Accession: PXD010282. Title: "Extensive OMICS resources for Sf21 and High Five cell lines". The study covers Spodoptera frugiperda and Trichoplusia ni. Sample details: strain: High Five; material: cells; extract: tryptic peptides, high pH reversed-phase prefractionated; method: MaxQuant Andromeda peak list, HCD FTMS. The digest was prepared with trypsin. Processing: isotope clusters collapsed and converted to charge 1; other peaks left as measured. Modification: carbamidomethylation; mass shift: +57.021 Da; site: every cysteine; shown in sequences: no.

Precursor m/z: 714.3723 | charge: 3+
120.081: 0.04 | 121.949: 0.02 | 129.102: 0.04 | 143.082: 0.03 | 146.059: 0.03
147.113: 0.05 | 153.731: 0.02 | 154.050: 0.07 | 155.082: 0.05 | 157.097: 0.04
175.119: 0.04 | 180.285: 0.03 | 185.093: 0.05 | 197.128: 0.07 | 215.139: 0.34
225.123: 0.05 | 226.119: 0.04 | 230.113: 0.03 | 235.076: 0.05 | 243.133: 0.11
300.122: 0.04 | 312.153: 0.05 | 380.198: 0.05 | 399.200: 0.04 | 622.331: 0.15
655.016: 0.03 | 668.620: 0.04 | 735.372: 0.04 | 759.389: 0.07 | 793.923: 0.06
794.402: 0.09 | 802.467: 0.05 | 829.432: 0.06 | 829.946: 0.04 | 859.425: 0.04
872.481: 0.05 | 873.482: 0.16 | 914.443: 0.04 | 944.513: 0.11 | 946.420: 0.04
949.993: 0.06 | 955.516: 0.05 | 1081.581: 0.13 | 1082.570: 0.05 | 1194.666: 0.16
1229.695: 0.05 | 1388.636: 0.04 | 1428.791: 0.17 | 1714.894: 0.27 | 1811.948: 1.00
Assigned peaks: 147.11 is y1 +K, 399.20 is y3 +HD, 873.48 is y7, 944.51 is y8 +A, 1081.58 is y9 +H, 1194.67 is y10 +L, 793.92 is y13 2+ +TYQ, 829.43 is y14 2+ +A, 1714.89 is y15 +G, 1811.95 is y16 +P, 949.99 is y17 2+ +S, 243.13 is b2 +EL, 129.10 is y1-H2O, 225.12 is b2-H2O, 312.15 is b3-H2O, 215.14 is a2, 155.08 is PG internal, 157.10 is SP-CO internal, 185.09 is SP internal, 226.12 is PGA internal, 230.11 is GAT internal, 120.08 is imm(F)
Interpretation: ELSPGATYQLHAFTLLHDK
Estimated confidence: near certain
Modified residues: none; Chemical formula: C98H149N25O29; Theoretical neutral mass: 2140.0953 Da; Precursor mass error: -0.1 ppm; Explained intensity: 67%; Backbone bonds with an ion: 11 of 18; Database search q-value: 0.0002; Order not shown by the fragments: E1-L2, T7-Q9, F13-L16, H17-D18